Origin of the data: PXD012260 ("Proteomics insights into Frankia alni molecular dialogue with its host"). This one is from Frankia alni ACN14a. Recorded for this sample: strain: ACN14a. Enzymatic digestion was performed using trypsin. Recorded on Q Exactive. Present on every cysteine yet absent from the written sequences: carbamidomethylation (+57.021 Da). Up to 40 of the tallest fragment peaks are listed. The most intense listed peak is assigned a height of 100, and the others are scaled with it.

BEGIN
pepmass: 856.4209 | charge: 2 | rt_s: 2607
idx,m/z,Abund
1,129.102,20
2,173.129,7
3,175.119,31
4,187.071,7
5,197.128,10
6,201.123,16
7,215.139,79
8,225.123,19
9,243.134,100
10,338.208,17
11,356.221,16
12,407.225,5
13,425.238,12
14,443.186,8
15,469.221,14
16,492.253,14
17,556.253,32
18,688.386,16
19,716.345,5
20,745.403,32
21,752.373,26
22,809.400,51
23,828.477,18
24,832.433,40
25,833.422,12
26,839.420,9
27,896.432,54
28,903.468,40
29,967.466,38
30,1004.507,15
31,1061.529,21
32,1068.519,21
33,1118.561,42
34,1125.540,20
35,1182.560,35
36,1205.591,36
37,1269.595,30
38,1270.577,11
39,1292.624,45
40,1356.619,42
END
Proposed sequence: ELLSSGGTASGPVSFM(ox)R
Estimated probability: 99%
Mods: oxidation on M16; Calculated monoisotopic mass: 1710.8247 Da; Error: +1.5 ppm; Explained intensity: 86%; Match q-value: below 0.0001; Species: Frankia alni; Neutral mass: 1710.827 Da
Fragment matches: int(LS-CO) = 173.129 | y1+ = 175.119 | int(PV) = 197.128 | int(LS) = 201.123 | a2+ = 215.139 | b2-H2O+ = 225.123 | b2+ = 243.134 | b3-H2O+ = 338.208 | b3+ = 356.221 | b4-H2O+ = 425.238 | y3+ = 469.221 | y4-CH4SO+ = 492.253 | y4+ = 556.253 | y7-CH4SO+ = 745.403 | y6+ = 752.373 | y7+ = 809.400 | y8-CH4SO+ = 832.433 | y8+ = 896.432 | y9-CH4SO+ = 903.468 | y9+ = 967.466 | y10+ = 1068.519 | y12-CH4SO+ = 1118.561 | y11+ = 1125.540 | y12+ = 1182.560 | y13-CH4SO+ = 1205.591 | y13+ = 1269.595 | y14-CH4SO+ = 1292.624 | y14+ = 1356.619